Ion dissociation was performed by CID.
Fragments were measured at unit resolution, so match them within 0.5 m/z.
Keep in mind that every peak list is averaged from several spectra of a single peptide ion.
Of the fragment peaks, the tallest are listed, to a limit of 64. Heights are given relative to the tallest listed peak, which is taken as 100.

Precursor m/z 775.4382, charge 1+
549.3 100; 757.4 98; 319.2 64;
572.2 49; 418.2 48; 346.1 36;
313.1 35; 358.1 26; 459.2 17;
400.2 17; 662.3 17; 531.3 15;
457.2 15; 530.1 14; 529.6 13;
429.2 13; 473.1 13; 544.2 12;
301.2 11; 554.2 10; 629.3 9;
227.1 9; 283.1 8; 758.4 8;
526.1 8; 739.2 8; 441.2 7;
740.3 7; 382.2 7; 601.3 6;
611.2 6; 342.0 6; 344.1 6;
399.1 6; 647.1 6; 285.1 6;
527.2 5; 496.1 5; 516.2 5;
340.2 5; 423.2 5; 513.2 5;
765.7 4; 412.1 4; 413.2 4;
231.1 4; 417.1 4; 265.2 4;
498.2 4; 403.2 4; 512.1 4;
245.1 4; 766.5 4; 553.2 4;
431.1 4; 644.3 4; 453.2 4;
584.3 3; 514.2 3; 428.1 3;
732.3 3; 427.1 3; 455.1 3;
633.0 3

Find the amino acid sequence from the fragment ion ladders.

Precursor record: m/z 775.4382 | charge 1+ | neutral mass 774.431 Da.

y series read C-terminus first; origin at water plus a proton (19.018):
y(n) 319.2: +300.2 = maybe H + Y, or N + W; order not shown
y(n) 418.2: +99.0 = V
y(n) 549.3: +131.1 = M
y(n) 662.3: +113.0 = L/I
Difference between MH+ and the last y ion: 113.1 = L/I

Starting from a proton (1.007), the b series reads from the N-terminus:
b2 227.1: +226.1 = maybe E + P, or L/I + L/I; order not shown
b3 358.1: +131.0 = M
b4 457.2: +99.1 = V
b5 572.2: +115.0 = D
b6 629.3: +57.1 = G
End of the b ladder to MH+ - H2O: 128.1 = K/Q

Peptide matched to the spectrum: ILMVDGK, computed mass 774.431 Da. Caveat: nothing in these steps tells L from I or K from Q.

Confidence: 99%
Fragment ions: 549.3 y5; 757.4 parent-18; 319.2 y3; 572.2 b5; 418.2 y4; 358.1 b3; 400.2 y4-18; 662.3 y6; 531.3 y5-18; 457.2 b4; 429.2 a4; 544.2 a5; 301.2 y3-18; 554.2 b5-18; 629.3 b6; 227.1 b2